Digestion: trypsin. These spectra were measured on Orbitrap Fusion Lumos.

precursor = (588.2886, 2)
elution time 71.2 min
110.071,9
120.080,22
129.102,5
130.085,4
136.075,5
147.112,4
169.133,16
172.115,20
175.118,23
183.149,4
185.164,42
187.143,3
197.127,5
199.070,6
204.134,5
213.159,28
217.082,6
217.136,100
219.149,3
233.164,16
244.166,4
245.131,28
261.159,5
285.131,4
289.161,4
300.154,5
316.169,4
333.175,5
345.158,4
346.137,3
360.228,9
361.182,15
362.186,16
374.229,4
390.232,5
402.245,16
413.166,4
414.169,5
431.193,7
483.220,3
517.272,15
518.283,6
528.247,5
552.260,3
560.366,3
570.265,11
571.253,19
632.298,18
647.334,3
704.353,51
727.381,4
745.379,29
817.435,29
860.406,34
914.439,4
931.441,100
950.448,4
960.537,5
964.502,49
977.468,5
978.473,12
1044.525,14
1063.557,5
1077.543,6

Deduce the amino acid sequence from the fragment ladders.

With a charge of 2+, the precursor at m/z 588.2886 amounts to 1174.563 Da as a neutral molecule.

The y series goes from the C-terminus, and its starting value is water plus a proton (19.018):
y1 175.118: +156.100 = R
y2 289.161: +114.043 = N
y3 402.245: +113.084 = L/I
y4 517.272: +115.027 = D
y5 632.298: +115.026 = D
y6 745.379: +113.081 = L/I
y7 860.406: +115.027 = D
y8 931.441: +71.035 = A
y9 1044.525: +113.084 = L/I
Last y ion to MH+: 131.04 = M

b ions: N-terminus first, starting mass one proton (1.007):
b2 245.131: +244.124 = a mass that would fit F + P, or L/I + M
b3 316.169: +71.038 = A
b4 431.193: +115.024 = D

The peptide MLADLDDLNR is the match, with a theoretical mass of 1174.565 Da. Note that the steps do not separate L from I.

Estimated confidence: 99%
Matched peaks:
ion	m/z
y1	175.118
a2	217.136
b2	245.131
y2	289.161
internal LAD	300.154
b3	316.169
y3	402.245
b4	431.193
y4	517.272
y5	632.298
y6-H2O	727.381
y6	745.379
y7	860.406
y8	931.441
y9	1044.525
Likely also present: LVFLGEQSVGK, charge 2, m/z 588.83; its peaks: y1 147.112, y2 204.134, b2 213.159, b3 360.228, y4 390.232, y6 647.334, y7 704.353, y8 817.435, y9 964.502